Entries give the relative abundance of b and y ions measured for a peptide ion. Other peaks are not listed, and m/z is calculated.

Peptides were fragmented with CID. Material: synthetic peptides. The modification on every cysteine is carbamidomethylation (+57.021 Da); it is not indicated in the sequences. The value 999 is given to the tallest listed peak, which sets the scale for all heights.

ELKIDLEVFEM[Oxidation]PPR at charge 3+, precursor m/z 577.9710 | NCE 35
369.224 999 = y3
792.371 960 = y6
682.344 904 = b11²⁺
645.302 877 = y5
396.689 791 = y6²⁺
470.771 648 = b8²⁺
446.223 549 = y7²⁺
516.260 531 = y4
940.535 480 = b8
841.467 450 = b7
544.305 400 = b9²⁺
608.827 305 = b10²⁺
599.340 135 = b5
323.155 105 = y5²⁺
891.439 104 = y7
421.237 68 = b7²⁺
258.634 64 = y4²⁺
510.745 50 = y8²⁺
712.424 42 = b6
272.172 40 = y2
371.229 39 = b3
1087.603 37 = b9
745.390 31 = y12²⁺
185.116 27 = y3²⁺
175.119 18 = y1
243.134 14 = b2
730.871 13 = b12²⁺
1216.646 10 = b10
484.313 9 = b4
1363.681 6 = b11
1020.482 4 = y8
801.932 2 = y13²⁺
186.118 2 = b3²⁺

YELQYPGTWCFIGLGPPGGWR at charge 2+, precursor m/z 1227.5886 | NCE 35
1757.858 999 = y16
726.368 662 = y7
896.474 642 = y9
960.964 370 = y17²⁺
669.347 346 = y6
879.433 342 = y16²⁺
1728.809 259 = b14
1558.703 248 = b12
1081.536 248 = y19²⁺
1316.657 195 = y12
697.319 169 = b5
1785.830 157 = b15
1009.558 134 = y10
1502.736 109 = y13
1138.520 104 = b9
1920.921 92 = y17
1156.626 89 = y11
1660.805 69 = y15
839.452 67 = y8
534.256 65 = b4
952.441 59 = b8
1445.620 59 = b11
572.294 41 = y5
851.393 36 = b7
1603.784 35 = y14
406.197 32 = b3
1298.551 31 = b10
1615.725 27 = b13
794.372 25 = b6
475.241 18 = y4
658.832 17 = y12²⁺
1882.883 15 = b16
802.396 9 = y14²⁺
505.283 9 = y10²⁺
361.198 7 = y2
418.220 6 = y3
1979.936 3 = b17

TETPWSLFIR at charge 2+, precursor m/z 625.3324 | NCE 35
918.520 999 = y7
510.287 752 = y8²⁺
1019.567 531 = y8
459.763 315 = y7²⁺
332.145 258 = b3
231.098 244 = b2
435.271 153 = y3
635.388 81 = y5
815.393 62 = b7
288.203 58 = y2
548.355 54 = y4
821.467 52 = y6
1075.546 46 = b9
962.462 36 = b8
702.309 32 = b6
411.237 15 = y6²⁺
429.198 2 = b4
175.119 1 = y1
1148.610 1 = y9

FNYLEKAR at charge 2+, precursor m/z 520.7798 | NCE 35
779.441 999 = y6
503.294 871 = y4
616.378 813 = y5
262.119 574 = b2
447.246 526 = y7²⁺
390.224 475 = y6²⁺
374.251 408 = y3
425.182 372 = b3
246.156 158 = y2
667.309 79 = b5
866.441 72 = b7
175.119 66 = y1
893.484 53 = y7
538.266 44 = b4
308.692 13 = y5²⁺
795.404 11 = b6
398.205 8 = b6²⁺
433.724 3 = b7²⁺
252.150 1 = y4²⁺

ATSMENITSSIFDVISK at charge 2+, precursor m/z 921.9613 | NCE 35
1096.589 999 = y10
995.541 341 = y9
708.393 225 = y6
747.334 219 = b7
908.509 210 = y8
1323.715 167 = y12
1209.672 120 = y11
347.229 115 = y3
561.324 107 = y5
821.477 101 = y7
848.382 88 = b8
1452.758 82 = y13
1696.810 70 = b16
446.297 61 = y4
1609.778 61 = b15
1496.694 53 = b14
1583.799 44 = y14
1397.625 37 = b13
634.250 29 = b6
886.443 28 = y16²⁺
1282.598 27 = b12
520.207 26 = b5
1022.446 26 = b10
935.414 25 = b9
835.919 23 = y15²⁺
792.403 21 = y14²⁺
1135.530 21 = b11
498.274 17 = y9²⁺
391.165 6 = b4
662.361 5 = y12²⁺
1670.831 5 = y15
605.340 1 = y11²⁺
260.124 1 = b3

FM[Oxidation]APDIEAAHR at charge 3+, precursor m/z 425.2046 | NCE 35
490.251 999 = y9²⁺
454.252 607 = y4
454.733 607 = y8²⁺
348.693 276 = y6²⁺
578.228 243 = b5
563.769 205 = y10²⁺
383.215 191 = y3
691.312 182 = b6
583.295 136 = y5
295.111 127 = b2
312.178 95 = y2
366.148 89 = b3
227.630 87 = y4²⁺
406.206 68 = y7²⁺
820.355 63 = b7
175.119 54 = y1
696.379 43 = y6
550.247 35 = b10²⁺
292.151 30 = y5²⁺
811.406 17 = y7
192.111 16 = y3²⁺
156.593 12 = y2²⁺
908.458 11 = y8
891.392 10 = b8
463.201 10 = b4
962.429 7 = b9
979.496 1 = y9

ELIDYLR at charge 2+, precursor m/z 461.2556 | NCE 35
566.293 999 = y4
288.203 560 = y2
340.192 498 = y5²⁺
451.266 437 = y3
679.377 250 = y5
175.119 163 = y1
243.134 80 = b2
356.218 26 = b3
747.392 6 = b6
634.308 5 = b5
471.245 5 = b4
396.734 3 = y6²⁺
792.461 1 = y6